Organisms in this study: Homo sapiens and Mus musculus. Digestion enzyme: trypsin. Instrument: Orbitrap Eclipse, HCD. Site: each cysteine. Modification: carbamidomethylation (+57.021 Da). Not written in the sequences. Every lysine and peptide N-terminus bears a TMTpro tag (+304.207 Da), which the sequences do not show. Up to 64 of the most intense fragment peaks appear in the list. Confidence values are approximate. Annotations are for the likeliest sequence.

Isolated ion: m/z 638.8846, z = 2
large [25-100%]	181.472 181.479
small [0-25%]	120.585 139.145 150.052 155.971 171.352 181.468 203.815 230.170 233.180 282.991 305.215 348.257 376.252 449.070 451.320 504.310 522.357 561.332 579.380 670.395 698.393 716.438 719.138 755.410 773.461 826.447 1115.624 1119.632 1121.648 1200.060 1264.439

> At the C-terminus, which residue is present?
K (lysine).

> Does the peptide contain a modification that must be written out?
No.

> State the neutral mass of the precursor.
Neutral mass = 2 × (m/z − 1.00728) = 1275.755 Da.

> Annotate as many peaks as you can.
451.320 y1 +K, 522.357 y2 +A, 579.380 y3 +G, 716.438 y4 +H, 773.461 y5 +G, 376.252 b1 +A, 504.310 b2 +Q, 561.332 b3 +G, 698.393 b4 +H, 755.410 b5 +G, 826.447 b6 +A, 348.257 a1, 670.395 a4, 305.215 whole tag

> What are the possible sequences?
AQGHGAK - 99%

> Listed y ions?
y1, y2, y3, y4 and y5.

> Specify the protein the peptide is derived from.
Very-long-chain (3R)-3-hydroxyacyl-CoA dehydratase 3 (HACD3, Q9P035, Homo sapiens), residues 44 to 50; it is shared, with other genes numbering 1.